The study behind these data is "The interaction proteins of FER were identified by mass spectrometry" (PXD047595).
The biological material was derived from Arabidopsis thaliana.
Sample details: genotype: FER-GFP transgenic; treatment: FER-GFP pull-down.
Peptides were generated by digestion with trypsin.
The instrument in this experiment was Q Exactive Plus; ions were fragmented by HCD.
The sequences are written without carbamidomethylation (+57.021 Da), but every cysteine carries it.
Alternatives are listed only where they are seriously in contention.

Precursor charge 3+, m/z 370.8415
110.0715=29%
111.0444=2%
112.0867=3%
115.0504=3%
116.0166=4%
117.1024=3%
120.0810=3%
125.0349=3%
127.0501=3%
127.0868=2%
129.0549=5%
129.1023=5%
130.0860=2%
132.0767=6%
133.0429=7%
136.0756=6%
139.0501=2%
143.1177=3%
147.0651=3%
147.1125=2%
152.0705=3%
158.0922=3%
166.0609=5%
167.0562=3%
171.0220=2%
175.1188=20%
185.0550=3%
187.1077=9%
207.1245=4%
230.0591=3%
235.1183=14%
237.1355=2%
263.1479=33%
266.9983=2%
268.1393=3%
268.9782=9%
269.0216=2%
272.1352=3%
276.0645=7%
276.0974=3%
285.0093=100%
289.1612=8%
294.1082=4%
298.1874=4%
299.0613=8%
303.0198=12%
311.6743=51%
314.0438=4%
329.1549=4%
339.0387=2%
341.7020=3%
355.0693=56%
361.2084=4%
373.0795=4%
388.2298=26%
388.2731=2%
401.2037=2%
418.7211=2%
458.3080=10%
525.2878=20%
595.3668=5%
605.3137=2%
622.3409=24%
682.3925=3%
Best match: NCDVPHVNR
P(correct): 99%
Molecular formula: C44H71N17O15S
Calculated mass: 1109.5036 Da
Intensity explained: 41%
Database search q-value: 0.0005
Order taken from the database: N1-C2
Fragment assignments: 110.0715 is immonium H | 112.0867 is immonium R-NH3 | 133.0429 is immonium C(cam) | 158.0922 is y1-NH3 | 175.1188 is y1 | 263.1479 is y4^2 | 272.1352 is y2-NH3 | 289.1612 is y2 | 311.6743 is y5^2 | 361.2084 is y6^2 | 373.0795 is b3-NH3 | 388.2298 is y3 | 418.7211 is y7^2 | 525.2878 is y4 | 605.3137 is y5-NH3 | 622.3409 is y5